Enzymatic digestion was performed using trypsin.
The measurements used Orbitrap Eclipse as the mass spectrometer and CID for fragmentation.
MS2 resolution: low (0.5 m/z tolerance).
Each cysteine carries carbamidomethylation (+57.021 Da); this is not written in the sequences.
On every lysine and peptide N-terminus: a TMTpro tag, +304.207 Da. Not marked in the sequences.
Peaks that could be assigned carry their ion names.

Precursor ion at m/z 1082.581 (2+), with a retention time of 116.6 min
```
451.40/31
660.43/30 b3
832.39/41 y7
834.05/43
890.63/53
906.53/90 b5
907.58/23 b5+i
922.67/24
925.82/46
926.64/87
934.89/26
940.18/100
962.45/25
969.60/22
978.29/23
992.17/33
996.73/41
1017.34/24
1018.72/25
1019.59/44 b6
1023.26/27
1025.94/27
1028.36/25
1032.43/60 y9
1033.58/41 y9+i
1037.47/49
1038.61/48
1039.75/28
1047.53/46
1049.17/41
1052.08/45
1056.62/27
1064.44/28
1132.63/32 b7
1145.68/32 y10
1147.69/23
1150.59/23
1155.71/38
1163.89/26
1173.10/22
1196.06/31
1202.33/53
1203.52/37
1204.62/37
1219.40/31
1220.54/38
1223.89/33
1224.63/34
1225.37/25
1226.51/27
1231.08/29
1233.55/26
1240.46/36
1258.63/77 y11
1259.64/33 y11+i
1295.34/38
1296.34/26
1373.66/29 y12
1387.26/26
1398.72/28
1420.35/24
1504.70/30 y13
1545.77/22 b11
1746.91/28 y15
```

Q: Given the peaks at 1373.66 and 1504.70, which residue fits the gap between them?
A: Here the gap is 131.04, a match for methionine (M) with its residue mass of 131.04.

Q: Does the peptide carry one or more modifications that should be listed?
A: Negative.

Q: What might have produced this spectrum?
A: LELMDIIAENVLSEDR
Estimated confidence: almost certain

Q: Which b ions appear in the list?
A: b3, b5, b6, b7 and b11.

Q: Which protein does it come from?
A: Vacuolar protein sorting-associated protein 33A (VPS33A, Q96AX1), residues 87 to 102.

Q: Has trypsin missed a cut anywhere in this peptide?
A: Zero missed sites.